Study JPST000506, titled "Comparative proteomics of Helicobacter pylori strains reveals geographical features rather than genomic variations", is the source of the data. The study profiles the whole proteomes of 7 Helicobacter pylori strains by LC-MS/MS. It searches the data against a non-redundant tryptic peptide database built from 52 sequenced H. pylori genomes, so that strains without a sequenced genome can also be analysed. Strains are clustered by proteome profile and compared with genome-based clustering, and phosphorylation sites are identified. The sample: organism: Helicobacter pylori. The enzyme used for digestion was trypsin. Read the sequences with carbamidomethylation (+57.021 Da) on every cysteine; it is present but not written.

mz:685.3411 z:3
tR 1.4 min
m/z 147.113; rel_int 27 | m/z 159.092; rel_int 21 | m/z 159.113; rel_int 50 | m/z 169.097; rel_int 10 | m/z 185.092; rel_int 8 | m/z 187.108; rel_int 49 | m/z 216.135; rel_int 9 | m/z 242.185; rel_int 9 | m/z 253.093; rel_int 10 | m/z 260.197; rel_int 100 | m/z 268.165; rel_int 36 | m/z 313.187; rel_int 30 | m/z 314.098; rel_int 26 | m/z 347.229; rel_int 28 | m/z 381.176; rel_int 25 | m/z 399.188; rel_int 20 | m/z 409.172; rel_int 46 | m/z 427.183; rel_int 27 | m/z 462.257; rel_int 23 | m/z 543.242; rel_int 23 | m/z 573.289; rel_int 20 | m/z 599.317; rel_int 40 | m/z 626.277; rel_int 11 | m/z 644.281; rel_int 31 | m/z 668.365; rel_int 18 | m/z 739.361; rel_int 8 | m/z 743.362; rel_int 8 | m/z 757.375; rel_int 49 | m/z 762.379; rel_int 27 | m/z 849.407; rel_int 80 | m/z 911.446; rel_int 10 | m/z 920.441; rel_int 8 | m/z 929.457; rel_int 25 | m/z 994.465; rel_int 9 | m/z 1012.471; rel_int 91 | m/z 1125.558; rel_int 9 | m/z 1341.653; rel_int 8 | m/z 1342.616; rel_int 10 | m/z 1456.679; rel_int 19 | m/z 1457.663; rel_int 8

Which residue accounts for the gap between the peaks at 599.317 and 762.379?
Taking the difference yields 163.062, in agreement with tyrosine (Y), residue mass 163.063.

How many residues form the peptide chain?
A total of 18 residues.

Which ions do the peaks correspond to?
y1 at 147.11, a2 at 159.11, b2-H2O at 169.10, int. PS at 185.09, b2 at 187.11, int. SK at 216.14, y2-H2O at 242.19, int. HD at 253.09, y2 at 260.20, b3-H2O at 268.17, int. PSK at 313.19, y3 at 347.23, y4 at 462.26, int. PSKDD at 543.24, y5 at 599.32, y6 at 762.38, y7 at 849.41, b9-H2O at 911.45, b9 at 929.46, y8-H2O at 994.47, y8 at 1012.47, y9 at 1125.56

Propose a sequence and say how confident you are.
VSVPSKDDTIYSYHDSIK
Probability correct: 0.99